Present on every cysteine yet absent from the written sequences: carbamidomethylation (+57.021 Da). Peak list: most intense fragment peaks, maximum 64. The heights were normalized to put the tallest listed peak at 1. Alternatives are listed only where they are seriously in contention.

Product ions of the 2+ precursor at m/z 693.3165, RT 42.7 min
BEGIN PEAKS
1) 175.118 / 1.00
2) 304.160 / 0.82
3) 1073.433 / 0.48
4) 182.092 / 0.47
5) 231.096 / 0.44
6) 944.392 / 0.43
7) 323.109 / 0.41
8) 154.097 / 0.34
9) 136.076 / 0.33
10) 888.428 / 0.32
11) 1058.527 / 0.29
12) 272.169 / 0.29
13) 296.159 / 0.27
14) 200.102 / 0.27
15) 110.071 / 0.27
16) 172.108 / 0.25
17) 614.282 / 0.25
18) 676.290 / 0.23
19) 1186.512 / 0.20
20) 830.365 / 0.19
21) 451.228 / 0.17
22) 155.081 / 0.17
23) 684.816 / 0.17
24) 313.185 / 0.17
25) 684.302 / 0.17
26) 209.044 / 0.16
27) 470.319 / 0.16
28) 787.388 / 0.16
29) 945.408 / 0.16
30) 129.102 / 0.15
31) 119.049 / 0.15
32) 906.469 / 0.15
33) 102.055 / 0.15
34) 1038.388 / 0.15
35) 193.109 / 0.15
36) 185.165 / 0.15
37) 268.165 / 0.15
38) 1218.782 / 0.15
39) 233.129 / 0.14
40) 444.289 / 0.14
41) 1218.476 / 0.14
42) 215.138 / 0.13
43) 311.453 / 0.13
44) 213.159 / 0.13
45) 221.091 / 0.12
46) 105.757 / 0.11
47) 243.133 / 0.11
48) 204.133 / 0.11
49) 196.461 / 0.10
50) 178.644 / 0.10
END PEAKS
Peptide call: QAIENSEYFER
Match confidence: 99%
Chemical formula: C60H88N16O22 | Bond coverage: 8 of 10 | Protein: Putative (Glutamate-ammonia-ligase) adenylyltransferase, subunit A (Modular protein) (NITMOv2_1289, A0A0K2GAU2) | Location: 499-509 | Protein's organism: Nitrospira moscoviensis | Measured neutral mass: 1384.618 Da
Explained peaks: 175.118 -> y1; 304.160 -> y2; 451.228 -> y3; 614.282 -> y4; 830.365 -> y6; 944.392 -> y7; 1073.433 -> y8; 1186.512 -> y9; 200.102 -> b2; 313.185 -> b3; 182.092 -> b2-H2O; 296.159 -> b3-NH3; 172.108 -> a2; 684.302 -> precursor-H2O(2+); 215.138 -> internal IE-CO; 243.133 -> internal IE; 102.055 -> imm. E; 136.076 -> imm. Y

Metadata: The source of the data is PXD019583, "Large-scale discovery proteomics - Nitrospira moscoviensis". The sample comes from Nitrospira moscoviensis. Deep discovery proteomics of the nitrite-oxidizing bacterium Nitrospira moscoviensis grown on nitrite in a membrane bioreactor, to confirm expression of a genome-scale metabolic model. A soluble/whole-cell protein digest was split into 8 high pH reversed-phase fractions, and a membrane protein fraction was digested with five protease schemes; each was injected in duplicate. The sample: run type: fraction series; strain: M-1; genome: NZ_CP011801.1; material: cells; medium: NOB mineral salts medium with nitrite; setting: membrane bioreactor, steady state; extract: soluble protein fraction, high pH reversed-phase fractionated; fraction: high pH fraction 8. Digestion protease: trypsin. Run on Q Exactive.